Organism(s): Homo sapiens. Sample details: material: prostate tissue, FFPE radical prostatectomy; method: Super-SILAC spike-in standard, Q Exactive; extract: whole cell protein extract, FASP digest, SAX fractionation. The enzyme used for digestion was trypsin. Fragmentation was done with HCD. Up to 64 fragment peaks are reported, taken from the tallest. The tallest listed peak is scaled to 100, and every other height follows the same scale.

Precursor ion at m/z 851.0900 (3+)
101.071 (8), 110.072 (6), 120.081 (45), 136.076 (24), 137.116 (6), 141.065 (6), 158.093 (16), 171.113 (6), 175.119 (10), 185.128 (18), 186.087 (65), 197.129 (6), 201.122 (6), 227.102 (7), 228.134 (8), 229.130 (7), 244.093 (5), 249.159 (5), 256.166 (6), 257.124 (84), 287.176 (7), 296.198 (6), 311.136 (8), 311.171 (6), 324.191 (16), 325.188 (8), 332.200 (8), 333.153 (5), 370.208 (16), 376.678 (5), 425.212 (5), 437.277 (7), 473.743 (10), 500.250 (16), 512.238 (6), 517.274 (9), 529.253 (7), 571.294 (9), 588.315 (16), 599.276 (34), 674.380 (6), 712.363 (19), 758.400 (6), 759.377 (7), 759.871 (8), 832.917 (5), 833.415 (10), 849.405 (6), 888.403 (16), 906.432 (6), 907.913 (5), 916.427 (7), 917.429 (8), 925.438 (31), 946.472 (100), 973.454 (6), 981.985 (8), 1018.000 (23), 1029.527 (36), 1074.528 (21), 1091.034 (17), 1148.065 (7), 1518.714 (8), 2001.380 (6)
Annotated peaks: 175.119 y1 +R; 425.212 y3 +YS; 512.238 y4 +S; 599.276 y5 +S; 712.363 y6 +I; 849.405 y7 +H; 946.472 y8 +P; 473.743 y8^2; 1074.528 y9 +Q; 759.377 y13^2; 832.917 y14^2 +F; 925.438 y16^2 +GQ; 981.985 y17^2 +L; 1091.034 y19^2 +FA; 186.087 b2 +NA; 257.124 b3 +A; 370.208 b4 +L; 517.274 b5 +F; 588.315 b6 +A; 529.253 y9-NH3^2; 888.403 y15-NH3^2; 916.427 y16-H2O^2; 500.250 b5-NH3; 571.294 b6-NH3; 158.093 a2; 229.130 a3; 171.113 internal LG; 185.128 internal AL; 201.122 internal IS; 228.134 internal NL; 244.093 internal EN; 256.166 internal AAL; 333.153 internal GQF; 101.071 Imm-Q; 110.072 Imm-H; 120.081 Imm-F; 136.076 Imm-Y; 833.415 y14^2 isotope
Likeliest peptide: NAALFALGQFSENLQPHISSYSR picked at isotope +1 [75%] / NAALFALGQFSEN(+0.98)LQPHISSYSR [10%] / anything else [15%]
Protein: Importin-4 (IPO4, Q8TEX9) | Precursor neutral mass: 2550.248 Da (M+1 peak)